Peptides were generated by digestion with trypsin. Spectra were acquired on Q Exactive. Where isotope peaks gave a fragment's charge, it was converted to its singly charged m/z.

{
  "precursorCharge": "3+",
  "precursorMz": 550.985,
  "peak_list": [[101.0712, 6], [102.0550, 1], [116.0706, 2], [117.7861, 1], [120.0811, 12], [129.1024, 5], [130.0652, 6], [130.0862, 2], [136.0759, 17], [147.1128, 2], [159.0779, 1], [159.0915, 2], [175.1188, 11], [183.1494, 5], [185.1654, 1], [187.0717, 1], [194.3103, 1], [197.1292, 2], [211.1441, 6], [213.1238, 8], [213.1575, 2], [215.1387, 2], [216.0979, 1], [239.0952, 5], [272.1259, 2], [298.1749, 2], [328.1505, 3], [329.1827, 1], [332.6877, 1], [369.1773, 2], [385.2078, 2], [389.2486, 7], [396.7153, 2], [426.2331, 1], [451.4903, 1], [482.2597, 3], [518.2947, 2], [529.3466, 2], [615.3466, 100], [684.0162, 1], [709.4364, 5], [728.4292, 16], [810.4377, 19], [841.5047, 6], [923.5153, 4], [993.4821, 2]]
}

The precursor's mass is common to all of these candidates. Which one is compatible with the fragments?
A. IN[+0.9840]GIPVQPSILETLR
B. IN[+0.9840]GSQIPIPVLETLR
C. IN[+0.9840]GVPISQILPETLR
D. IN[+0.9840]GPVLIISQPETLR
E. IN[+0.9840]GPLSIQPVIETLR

C. b and y ion matches: 3 for A, 3 for B, 10 for C, 5 for D and 3 for E.

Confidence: good, 95%
Identified fragments:
101.0712  immonium Q
102.0550  immonium E
175.1188  y1
183.1494  internal PI-CO
197.1292  internal VP
211.1441  internal PI
215.1387  internal TL
216.0979  internal SQ
272.1259  internal N[+0.9840]GV
298.1749  internal PIS
328.1505  internal PET
329.1827  internal ISQ
369.1773  internal N[+0.9840]GVP
385.2078  b4
389.2486  y3
426.2331  internal PISQ
482.2597  b5
518.2947  y4
615.3466  y5
728.4292  y6
810.4377  b8
841.5047  y7
923.5153  b9